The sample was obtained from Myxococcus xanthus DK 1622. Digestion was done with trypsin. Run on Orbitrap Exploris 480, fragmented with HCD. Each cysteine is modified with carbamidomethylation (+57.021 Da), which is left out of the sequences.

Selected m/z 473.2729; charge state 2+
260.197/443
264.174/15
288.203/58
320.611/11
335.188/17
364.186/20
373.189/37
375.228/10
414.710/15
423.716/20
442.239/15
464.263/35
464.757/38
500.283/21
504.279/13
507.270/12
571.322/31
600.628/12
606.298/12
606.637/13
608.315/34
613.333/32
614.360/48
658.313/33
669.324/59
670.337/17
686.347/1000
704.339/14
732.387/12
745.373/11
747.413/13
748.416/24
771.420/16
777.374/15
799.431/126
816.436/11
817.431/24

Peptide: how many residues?
Number of residues: 8.

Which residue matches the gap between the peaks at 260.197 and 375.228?
Spacing 115.031 -> aspartate (D), residue mass 115.027.

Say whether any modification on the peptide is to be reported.
No, nothing to report.

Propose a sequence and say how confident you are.
  RELTADIK: probable, 95%

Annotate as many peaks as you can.
260.20,y2+
375.23,y3+
464.26,prec-H2O++
464.76,prec-NH3++
500.28,b4+
571.32,b5+
669.32,b6-NH3+
686.35,b6+
771.42,y7-H2O+
799.43,b7+

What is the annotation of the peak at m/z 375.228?
The peak at m/z 375.228 comes from y3+, that is, the last 3 residues (DIK), charge 1+.

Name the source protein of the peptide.
ATP synthase subunit alpha (atpA, Q1CWT2), residues 486 to 493.

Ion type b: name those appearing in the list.
b4, b5, b6 and b7.